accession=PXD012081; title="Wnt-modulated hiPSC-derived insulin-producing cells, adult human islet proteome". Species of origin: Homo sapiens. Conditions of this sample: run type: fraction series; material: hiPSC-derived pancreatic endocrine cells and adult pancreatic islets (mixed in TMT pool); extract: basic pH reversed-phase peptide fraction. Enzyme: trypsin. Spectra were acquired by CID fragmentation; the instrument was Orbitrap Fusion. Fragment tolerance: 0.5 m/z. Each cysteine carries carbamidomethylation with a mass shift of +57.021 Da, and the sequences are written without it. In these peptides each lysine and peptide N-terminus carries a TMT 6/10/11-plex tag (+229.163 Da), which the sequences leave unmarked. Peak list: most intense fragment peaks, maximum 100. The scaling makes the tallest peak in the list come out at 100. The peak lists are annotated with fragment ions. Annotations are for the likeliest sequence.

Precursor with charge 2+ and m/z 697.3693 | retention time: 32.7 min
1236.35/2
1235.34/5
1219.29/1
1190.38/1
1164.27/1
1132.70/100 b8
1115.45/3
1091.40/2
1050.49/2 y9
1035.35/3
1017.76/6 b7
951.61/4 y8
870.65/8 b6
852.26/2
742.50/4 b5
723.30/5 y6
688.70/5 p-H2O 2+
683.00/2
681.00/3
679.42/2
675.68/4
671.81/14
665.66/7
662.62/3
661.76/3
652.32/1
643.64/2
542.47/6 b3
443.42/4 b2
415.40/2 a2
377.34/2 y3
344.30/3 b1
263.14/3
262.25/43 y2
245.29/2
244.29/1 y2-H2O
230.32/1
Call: NVVEAQFDSR
Assignment confidence: almost certain
PTMs: only the fixed ones; Formula: C57[13C]4H97N16[15N]O20; Bond coverage: 8 of 9; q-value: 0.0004; Species: Homo sapiens; Precursor neutral mass: 1392.724 Da